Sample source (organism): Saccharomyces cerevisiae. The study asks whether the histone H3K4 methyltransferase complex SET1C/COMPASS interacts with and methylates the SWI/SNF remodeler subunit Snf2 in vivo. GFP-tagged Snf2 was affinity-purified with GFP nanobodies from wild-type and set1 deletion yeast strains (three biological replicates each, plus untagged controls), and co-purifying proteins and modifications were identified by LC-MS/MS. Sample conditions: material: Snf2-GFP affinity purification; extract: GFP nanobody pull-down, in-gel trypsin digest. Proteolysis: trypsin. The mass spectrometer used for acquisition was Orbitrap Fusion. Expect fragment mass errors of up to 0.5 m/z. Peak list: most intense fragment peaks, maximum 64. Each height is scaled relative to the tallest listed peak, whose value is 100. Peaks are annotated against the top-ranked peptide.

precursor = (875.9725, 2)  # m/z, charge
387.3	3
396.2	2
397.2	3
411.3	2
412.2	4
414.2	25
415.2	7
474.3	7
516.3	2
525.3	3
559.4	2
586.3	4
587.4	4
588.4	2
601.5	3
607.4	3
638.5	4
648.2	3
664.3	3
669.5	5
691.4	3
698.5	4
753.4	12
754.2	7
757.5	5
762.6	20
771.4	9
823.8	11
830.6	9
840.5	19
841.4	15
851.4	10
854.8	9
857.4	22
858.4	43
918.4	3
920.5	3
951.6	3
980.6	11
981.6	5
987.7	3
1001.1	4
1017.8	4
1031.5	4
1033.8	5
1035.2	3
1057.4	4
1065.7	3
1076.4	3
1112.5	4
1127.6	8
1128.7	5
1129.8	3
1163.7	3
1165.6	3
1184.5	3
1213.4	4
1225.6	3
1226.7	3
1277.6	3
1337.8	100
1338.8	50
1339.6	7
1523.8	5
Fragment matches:
m/z 1337.8: y11
m/z 1338.8: y11 13C
m/z 414.2: b3
m/z 762.6: y12 2+
m/z 753.4: b6-H2O
m/z 980.6: y8
m/z 851.4: y7
m/z 771.4: b6
m/z 1127.6: y9
m/z 415.2: b3 13C
m/z 474.3: y4
m/z 1128.7: y9 13C
m/z 669.5: y11 2+
m/z 1523.8: y12
m/z 981.6: y8 13C
m/z 587.4: y5
m/z 397.2: b3-NH3
m/z 1277.6: b10
m/z 607.4: b5-NH3
m/z 387.3: y3
m/z 396.2: b3-H2O
Candidates:
1. NLE[Carbamidomethyl]PLFETYLSVLR - probable
Modifications: carbamidomethylation on E3 | Molecular formula: C81H127N19O24 | Calculated monoisotopic mass: 1749.9301 Da | Cleavages seen: 8 of 13 | Neutral mass: 1749.930 Da